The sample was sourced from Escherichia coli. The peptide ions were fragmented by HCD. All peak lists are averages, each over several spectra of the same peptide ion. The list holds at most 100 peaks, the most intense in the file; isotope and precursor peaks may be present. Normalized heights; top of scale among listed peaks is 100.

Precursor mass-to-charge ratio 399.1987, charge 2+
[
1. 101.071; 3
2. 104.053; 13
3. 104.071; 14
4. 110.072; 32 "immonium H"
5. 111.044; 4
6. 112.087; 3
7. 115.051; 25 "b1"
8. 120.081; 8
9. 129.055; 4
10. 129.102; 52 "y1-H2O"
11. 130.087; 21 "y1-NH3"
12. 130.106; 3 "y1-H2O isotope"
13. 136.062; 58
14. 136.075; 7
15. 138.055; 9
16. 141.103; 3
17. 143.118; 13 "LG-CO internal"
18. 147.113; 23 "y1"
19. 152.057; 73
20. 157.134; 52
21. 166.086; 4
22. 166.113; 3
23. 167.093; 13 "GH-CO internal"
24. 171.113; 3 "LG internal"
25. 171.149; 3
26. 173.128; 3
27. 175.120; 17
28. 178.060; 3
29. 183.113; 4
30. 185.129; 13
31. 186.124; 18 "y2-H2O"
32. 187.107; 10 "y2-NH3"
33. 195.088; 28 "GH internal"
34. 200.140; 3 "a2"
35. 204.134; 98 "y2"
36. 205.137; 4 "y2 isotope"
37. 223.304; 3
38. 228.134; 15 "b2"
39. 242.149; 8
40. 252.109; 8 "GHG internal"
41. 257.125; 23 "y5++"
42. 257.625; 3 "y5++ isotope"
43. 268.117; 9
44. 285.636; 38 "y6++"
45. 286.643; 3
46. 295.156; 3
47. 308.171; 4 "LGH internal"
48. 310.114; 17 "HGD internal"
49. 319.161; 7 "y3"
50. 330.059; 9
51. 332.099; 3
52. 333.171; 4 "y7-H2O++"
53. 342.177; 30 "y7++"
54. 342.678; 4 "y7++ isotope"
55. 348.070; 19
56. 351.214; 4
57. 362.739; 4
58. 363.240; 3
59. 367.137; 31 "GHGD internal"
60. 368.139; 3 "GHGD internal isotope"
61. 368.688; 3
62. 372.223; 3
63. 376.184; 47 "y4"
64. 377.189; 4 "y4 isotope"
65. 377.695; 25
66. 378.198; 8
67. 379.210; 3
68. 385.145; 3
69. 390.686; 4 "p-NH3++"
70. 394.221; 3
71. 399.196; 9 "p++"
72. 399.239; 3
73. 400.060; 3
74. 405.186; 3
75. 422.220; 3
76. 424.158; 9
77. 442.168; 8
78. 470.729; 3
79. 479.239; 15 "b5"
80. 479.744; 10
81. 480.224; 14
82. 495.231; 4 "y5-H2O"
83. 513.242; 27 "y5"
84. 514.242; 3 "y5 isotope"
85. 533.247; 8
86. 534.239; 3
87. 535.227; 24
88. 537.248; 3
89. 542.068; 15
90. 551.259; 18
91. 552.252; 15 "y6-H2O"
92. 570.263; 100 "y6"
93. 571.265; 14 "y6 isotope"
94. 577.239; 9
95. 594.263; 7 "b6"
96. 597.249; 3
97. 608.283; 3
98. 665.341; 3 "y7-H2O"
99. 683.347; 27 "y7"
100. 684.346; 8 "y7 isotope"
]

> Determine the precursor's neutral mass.
Subtract 1.00728 from the m/z and multiply the result by 2: 796.383 Da.

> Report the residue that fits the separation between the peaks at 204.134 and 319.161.
The separation is 115.027, consistent with aspartate (D) at residue mass 115.027.

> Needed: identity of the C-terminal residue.
K, that is, lysine.

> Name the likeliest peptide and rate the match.
* [Carbamyl]-ALGHGDGK (firm)

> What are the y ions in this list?
y1, y2, y3, y4, y5, y6 and y7.

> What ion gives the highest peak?
m/z 570.263 = y6; the last 6 residues (GHGDGK), charge 1+.

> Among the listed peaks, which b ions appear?
b1, b2, b5 and b6.